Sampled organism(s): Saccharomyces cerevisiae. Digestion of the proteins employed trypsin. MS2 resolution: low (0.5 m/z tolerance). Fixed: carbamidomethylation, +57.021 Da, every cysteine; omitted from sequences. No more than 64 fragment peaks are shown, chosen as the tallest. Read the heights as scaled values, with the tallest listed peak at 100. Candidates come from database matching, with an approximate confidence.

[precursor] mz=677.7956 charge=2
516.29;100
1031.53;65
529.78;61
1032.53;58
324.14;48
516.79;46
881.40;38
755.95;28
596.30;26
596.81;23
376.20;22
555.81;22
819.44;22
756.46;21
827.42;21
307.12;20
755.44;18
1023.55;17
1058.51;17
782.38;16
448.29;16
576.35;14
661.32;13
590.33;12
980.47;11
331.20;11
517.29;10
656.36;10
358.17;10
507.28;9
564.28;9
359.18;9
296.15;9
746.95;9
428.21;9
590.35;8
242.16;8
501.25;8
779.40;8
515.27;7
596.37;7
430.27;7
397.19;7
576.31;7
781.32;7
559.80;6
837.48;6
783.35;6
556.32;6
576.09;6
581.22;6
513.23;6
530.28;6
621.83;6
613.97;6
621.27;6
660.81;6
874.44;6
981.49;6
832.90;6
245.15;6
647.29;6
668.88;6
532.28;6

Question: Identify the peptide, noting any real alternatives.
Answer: YCPDGWQSSVR
Match confidence: firm
Runners-up: none close

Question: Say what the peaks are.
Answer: y9 2+ 516.29, y9 1031.53, b2 324.14, y10 2+ 596.30, y7 819.44, b2-NH3 307.12, y4 448.29, y5 576.35, y9-H2O 2+ 507.28, a2 296.15, b6 779.40, y4-H2O 430.27, p-H2O 2+ 668.88